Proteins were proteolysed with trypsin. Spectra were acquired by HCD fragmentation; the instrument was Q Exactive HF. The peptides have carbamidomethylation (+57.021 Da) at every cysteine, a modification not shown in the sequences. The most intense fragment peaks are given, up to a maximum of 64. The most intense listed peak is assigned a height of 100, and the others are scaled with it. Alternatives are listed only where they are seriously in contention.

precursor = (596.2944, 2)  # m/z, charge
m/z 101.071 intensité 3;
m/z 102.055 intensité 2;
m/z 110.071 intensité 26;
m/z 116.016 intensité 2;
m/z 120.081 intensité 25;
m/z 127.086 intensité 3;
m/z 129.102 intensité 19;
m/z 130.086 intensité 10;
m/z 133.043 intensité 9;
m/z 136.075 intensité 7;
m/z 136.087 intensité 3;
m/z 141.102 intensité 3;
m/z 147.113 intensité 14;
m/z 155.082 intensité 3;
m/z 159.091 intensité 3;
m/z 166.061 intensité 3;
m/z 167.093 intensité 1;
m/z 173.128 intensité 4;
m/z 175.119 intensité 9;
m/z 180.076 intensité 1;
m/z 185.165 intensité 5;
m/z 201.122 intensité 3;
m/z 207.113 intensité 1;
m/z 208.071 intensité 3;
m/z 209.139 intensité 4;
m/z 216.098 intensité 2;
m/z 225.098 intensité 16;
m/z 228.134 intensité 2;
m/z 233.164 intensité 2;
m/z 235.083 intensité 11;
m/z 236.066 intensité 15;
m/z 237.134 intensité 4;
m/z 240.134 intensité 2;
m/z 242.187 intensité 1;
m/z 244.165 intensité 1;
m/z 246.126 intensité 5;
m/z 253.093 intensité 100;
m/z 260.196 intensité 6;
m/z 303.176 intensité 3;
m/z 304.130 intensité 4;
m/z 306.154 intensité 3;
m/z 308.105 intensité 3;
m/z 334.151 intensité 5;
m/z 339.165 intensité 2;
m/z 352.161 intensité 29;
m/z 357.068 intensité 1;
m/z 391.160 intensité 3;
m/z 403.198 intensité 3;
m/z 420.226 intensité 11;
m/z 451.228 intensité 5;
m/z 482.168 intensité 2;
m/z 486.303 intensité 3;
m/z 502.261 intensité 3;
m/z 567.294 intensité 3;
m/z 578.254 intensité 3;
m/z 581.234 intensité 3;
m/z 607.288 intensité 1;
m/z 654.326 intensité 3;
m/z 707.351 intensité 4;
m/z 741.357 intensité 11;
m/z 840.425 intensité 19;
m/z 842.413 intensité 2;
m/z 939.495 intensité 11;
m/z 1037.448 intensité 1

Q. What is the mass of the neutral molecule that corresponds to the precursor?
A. Computed: 1190.574 Da. Method: (m/z − 1.00728) × 2.

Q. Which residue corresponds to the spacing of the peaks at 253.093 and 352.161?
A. Taking the difference yields 99.068, in agreement with valine (V), residue mass 99.068.

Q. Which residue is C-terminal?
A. K, that is, lysine.

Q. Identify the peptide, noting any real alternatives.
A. DHVVSSFCIK, very high, 99%

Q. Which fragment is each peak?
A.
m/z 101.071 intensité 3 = unassigned;
m/z 102.055 intensité 2 = unassigned;
m/z 110.071 intensité 26 = Imm-H;
m/z 116.016 intensité 2 = unassigned;
m/z 120.081 intensité 25 = Imm-F;
m/z 127.086 intensité 3 = unassigned;
m/z 129.102 intensité 19 = y1-H2O;
m/z 130.086 intensité 10 = y1-NH3;
m/z 133.043 intensité 9 = Imm-C(cam);
m/z 136.075 intensité 7 = unassigned;
m/z 136.087 intensité 3 = unassigned;
m/z 141.102 intensité 3 = unassigned;
m/z 147.113 intensité 14 = y1;
m/z 155.082 intensité 3 = unassigned;
m/z 159.091 intensité 3 = unassigned;
m/z 166.061 intensité 3 = unassigned;
m/z 167.093 intensité 1 = unassigned;
m/z 173.128 intensité 4 = unassigned;
m/z 175.119 intensité 9 = unassigned;
m/z 180.076 intensité 1 = unassigned;
m/z 185.165 intensité 5 = unassigned;
m/z 201.122 intensité 3 = unassigned;
m/z 207.113 intensité 1 = unassigned;
m/z 208.071 intensité 3 = unassigned;
m/z 209.139 intensité 4 = int. HV-CO;
m/z 216.098 intensité 2 = unassigned;
m/z 225.098 intensité 16 = a2;
m/z 228.134 intensité 2 = unassigned;
m/z 233.164 intensité 2 = unassigned;
m/z 235.083 intensité 11 = b2-H2O;
m/z 236.066 intensité 15 = unassigned;
m/z 237.134 intensité 4 = int. HV;
m/z 240.134 intensité 2 = unassigned;
m/z 242.187 intensité 1 = y2-H2O;
m/z 244.165 intensité 1 = unassigned;
m/z 246.126 intensité 5 = unassigned;
m/z 253.093 intensité 100 = b2;
m/z 260.196 intensité 6 = y2;
m/z 303.176 intensité 3 = unassigned;
m/z 304.130 intensité 4 = unassigned;
m/z 306.154 intensité 3 = unassigned;
m/z 308.105 intensité 3 = int. FC;
m/z 334.151 intensité 5 = b3-H2O;
m/z 339.165 intensité 2 = unassigned;
m/z 352.161 intensité 29 = b3;
m/z 357.068 intensité 1 = unassigned;
m/z 391.160 intensité 3 = unassigned;
m/z 403.198 intensité 3 = y3-NH3;
m/z 420.226 intensité 11 = y3;
m/z 451.228 intensité 5 = b4;
m/z 482.168 intensité 2 = int. SSFC;
m/z 486.303 intensité 3 = unassigned;
m/z 502.261 intensité 3 = unassigned;
m/z 567.294 intensité 3 = y4;
m/z 578.254 intensité 3 = unassigned;
m/z 581.234 intensité 3 = unassigned;
m/z 607.288 intensité 1 = b6-H2O;
m/z 654.326 intensité 3 = y5;
m/z 707.351 intensité 4 = unassigned;
m/z 741.357 intensité 11 = y6;
m/z 840.425 intensité 19 = y7;
m/z 842.413 intensité 2 = unassigned;
m/z 939.495 intensité 11 = y8;
m/z 1037.448 intensité 1 = unassigned

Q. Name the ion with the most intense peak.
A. Ion b2 is the peak at m/z 253.093: the first 2 residues (DH), charge 1+.

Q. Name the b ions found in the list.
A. b2, b3 and b4.

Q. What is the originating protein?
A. NACHT, LRR and PYD domains-containing protein 3 (Nlrp3, Q8R4B8), residues 660 to 669.

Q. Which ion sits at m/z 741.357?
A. The peak at m/z 741.357 is the ion y6, which here means the last 6 residues (SSFCIK), charge 1+.